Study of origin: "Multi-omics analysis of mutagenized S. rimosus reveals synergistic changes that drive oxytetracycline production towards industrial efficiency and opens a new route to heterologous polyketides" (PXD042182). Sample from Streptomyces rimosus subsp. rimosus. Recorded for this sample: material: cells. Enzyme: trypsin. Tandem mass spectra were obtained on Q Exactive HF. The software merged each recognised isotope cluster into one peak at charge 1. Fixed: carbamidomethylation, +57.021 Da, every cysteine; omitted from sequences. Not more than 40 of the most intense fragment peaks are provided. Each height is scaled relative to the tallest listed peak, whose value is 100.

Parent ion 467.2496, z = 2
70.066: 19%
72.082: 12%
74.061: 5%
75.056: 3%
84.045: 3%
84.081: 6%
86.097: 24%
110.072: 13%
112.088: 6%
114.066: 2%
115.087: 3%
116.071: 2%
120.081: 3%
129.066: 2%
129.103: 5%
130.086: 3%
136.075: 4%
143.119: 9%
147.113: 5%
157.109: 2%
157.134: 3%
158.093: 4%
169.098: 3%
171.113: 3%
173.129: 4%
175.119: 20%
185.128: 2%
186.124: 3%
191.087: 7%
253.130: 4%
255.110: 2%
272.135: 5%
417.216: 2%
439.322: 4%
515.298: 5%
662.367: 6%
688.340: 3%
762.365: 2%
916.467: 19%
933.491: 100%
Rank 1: RDFPTAAR
Estimated probability: 0.99
Could also be: n/a
Modifications: none | Calculated mass: 932.4828 Da | Intensity explained: 55% | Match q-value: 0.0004 | Source protein: Uncharacterized protein (SRIMR7_36810, A0ABY3ZBN4) | Location: 207-214 | Species: Streptomyces rimosus | Measured neutral mass: 932.485 Da
Identified fragments: immonium P (70.066) | immonium T (74.061) | immonium R-NH3 (112.088) | immonium F (120.081) | y1-H2O (157.109) | y1-NH3 (158.093) | y1 (175.119) | b2-NH3 (255.110) | b2 (272.135) | int. FPTA (417.216) | y5 (515.298) | y6 (662.367) | b6 (688.340) | precursor (933.491)